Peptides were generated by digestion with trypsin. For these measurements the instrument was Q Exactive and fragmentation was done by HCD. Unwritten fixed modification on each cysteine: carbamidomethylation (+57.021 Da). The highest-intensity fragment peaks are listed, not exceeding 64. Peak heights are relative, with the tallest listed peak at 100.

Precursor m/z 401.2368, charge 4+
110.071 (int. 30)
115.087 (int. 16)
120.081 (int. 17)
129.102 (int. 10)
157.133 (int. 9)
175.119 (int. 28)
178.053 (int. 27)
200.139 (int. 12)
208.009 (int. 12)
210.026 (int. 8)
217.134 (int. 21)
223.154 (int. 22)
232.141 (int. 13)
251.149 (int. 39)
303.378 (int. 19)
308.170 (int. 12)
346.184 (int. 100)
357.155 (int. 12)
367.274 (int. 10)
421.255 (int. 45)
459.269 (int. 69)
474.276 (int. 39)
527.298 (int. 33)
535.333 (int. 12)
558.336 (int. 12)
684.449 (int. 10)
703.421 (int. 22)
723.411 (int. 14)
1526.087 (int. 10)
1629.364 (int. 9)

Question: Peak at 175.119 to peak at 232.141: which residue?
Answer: For a gap of 57.022, the match is glycine (G), with residue mass 57.021.

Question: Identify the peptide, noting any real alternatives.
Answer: HLGIPKPFGPVINGR, secure

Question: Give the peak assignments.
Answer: {"110.071": "imm H", "120.081": "imm F", "175.119": "y1", "223.154": "a2", "232.141": "y2", "251.149": "b2", "308.170": "b3", "346.184": "y3", "421.255": "b4", "459.269": "y4", "474.276": "b9(2+)", "527.298": "internal-PKPFG", "558.336": "y5"}

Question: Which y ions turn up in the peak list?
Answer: y1, y2, y3, y4 and y5.

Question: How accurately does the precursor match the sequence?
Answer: Referenced to the computed m/z of 401.2373, the error is -1.3 ppm.